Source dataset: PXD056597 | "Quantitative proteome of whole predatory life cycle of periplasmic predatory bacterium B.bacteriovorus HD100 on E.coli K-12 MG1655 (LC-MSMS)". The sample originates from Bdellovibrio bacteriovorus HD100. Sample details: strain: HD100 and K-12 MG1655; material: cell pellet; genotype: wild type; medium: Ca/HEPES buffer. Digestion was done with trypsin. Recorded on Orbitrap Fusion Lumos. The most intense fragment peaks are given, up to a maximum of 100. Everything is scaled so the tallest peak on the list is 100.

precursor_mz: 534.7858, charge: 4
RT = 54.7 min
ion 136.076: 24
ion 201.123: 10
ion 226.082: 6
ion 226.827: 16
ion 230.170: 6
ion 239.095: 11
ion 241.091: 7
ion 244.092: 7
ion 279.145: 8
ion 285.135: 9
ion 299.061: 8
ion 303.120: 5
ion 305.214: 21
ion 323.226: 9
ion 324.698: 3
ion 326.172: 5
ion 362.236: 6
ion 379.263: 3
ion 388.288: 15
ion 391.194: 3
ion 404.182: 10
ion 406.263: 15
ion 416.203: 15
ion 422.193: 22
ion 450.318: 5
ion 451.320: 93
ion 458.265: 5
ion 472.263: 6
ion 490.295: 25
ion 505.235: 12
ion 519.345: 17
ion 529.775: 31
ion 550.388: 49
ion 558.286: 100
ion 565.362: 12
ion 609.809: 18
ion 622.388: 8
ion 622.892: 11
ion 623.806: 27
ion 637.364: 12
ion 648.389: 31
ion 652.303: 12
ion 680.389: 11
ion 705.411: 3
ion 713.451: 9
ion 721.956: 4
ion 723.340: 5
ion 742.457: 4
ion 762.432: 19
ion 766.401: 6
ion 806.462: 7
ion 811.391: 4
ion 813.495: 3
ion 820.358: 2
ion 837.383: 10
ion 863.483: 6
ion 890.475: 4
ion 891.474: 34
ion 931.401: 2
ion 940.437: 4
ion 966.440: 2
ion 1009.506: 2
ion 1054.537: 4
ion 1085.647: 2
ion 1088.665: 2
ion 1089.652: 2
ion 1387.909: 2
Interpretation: (+304.21)-TEIGTHDGMPLDNK(+304.21)
Confidence: 98%
PTMs: a TMTpro tag on the N-terminus and a TMTpro tag on K14; Monoisotopic mass: 2135.1178 Da; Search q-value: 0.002
Peak annotations:
305.214 tag ion
326.172 internal-PLD
406.263 b1
451.320 y1
472.263 b6^2
529.775 b7^2
558.286 b8^2
565.362 y2
623.806 b9^2
648.389 b3
680.389 y3
705.411 b4
806.462 b5